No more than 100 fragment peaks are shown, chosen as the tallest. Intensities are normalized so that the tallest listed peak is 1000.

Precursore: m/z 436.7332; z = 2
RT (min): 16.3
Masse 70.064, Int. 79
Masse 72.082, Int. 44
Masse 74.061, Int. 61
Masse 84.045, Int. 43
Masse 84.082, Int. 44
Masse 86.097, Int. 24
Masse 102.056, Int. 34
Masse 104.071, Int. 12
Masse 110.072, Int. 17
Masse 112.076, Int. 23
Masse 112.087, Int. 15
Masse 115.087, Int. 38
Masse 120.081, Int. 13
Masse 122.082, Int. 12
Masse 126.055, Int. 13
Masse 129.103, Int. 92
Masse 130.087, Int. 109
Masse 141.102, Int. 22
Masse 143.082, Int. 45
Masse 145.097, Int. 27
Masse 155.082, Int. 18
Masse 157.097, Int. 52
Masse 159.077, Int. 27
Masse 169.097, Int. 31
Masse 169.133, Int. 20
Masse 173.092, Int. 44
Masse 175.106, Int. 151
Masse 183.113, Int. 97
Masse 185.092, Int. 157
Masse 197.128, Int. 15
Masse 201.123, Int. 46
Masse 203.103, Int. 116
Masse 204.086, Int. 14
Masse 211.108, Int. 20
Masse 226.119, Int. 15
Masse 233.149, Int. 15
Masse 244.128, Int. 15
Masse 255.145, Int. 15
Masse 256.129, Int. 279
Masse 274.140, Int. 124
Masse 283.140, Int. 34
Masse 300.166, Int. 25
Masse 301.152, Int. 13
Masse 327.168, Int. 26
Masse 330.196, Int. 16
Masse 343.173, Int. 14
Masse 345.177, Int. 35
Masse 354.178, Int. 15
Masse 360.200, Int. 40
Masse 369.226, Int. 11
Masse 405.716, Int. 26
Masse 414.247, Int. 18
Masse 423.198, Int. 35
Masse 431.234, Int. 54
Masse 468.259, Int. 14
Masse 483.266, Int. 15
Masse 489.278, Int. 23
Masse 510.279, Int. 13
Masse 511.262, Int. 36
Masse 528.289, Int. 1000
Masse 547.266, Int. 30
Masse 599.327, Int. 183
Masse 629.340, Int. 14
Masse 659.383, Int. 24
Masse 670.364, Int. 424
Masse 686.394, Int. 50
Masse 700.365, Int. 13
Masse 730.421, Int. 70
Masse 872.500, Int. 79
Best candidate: TTAAPAGGAR - confident, 99%
Modifications: none
Molecular formula: C35H61N13O13
Explained intensity: 71%
Cleavages seen: 5 of 9
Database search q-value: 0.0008
Measured neutral mass: 871.452 Da
Order taken from the database: G7-R10
Peak identities: immonium P at 70.064; a1 at 74.061; immonium R-NH3 at 112.087; internal-AA-CO at 115.087; internal-AP-CO at 141.102; internal-AA at 143.082; internal-TA-CO at 145.097; internal-TA-H2O at 155.082; internal-AP at 169.097; internal-TA at 173.092; a2 at 175.106; b2-H2O at 185.092; b2 at 203.103; internal-PAG at 226.119; internal-TAA at 244.128; b3-H2O at 256.129; b3 at 274.140; internal-PAGG at 283.140; y7 2+ at 300.166; b4-H2O at 327.168; y4-NH3 at 343.173; b4 at 345.177; internal-PAGGA at 354.178; y4 at 360.200; y5 at 431.234; y6-NH3 at 511.262; y6 at 528.289; y7 at 599.327; y8 at 670.364

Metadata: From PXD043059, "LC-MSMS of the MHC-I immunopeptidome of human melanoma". Origin (species): Homo sapiens. Sample conditions: extract: MHC class I immunoprecipitated peptides. These peptides were analyzed without prior protease digestion. Measurements were performed with orbitrap as the instrument.